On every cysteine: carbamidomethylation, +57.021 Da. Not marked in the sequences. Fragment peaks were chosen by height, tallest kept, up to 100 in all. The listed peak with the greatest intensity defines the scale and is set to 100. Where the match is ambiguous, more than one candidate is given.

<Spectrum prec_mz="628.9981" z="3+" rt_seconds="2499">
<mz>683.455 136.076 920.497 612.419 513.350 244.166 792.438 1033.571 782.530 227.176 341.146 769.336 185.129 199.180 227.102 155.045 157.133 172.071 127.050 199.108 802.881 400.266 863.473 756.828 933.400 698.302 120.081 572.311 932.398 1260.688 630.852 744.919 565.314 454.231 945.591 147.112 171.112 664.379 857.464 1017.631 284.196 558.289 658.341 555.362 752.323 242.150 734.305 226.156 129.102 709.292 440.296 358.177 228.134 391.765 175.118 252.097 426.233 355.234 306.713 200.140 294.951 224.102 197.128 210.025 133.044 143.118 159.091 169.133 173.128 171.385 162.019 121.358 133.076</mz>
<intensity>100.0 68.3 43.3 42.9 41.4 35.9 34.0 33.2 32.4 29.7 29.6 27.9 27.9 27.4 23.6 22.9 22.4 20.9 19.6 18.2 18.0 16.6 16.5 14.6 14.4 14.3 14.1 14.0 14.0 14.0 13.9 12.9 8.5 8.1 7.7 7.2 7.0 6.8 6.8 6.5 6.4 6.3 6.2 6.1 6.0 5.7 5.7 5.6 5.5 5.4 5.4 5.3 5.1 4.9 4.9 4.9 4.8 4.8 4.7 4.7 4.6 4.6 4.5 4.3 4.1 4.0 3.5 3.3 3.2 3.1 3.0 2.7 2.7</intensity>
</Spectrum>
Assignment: GNPENIEDAYVAVIRPK (prob. 0.99)
Modified residues: none
Elemental formula: C83H133N23O27
Theoretical neutral mass: 1883.9741 Da
Error: -0.9 ppm
Share of listed intensity explained: 53%
Bonds covered: 10 of 16
Protein: Krev interaction trapped protein 1 (KRIT1, O00522)
Location: 2-18
Residues whose order the peaks leave open: G1-N2, P3-I6, E7-A9
Assigned peaks: 129.102 is y1-18; 136.076 is imm Y; 143.118 is internal VA-28; 147.112 is y1; 155.045 is b2-17; 171.112 is internal VA; 172.071 is b2; 199.108 is internal PE-28; 200.140 is internal NI-28; 226.156 is y2-18; 227.102 is internal PE; 228.134 is internal NI; 244.166 is y2; 252.097 is b3-17; 284.196 is internal AVI; 306.713 is y5^2; 341.146 is internal NPE; 391.765 is y7^2; 400.266 is y3; 440.296 is internal AVIR; 454.231 is internal PENI; 513.350 is y4; 612.419 is y5; 630.852 is y11^2; 683.455 is y6; 698.302 is internal PENIED; 782.530 is y7; 857.464 is y15^2; 945.591 is y8; 1260.688 is y11

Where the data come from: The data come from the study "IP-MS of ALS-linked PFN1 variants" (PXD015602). Material from Homo sapiens was analysed. Sample details: extract: immunoprecipitation of PFN1. Proteins were cut into peptides with trypsin. Instrument: Q Exactive, HCD.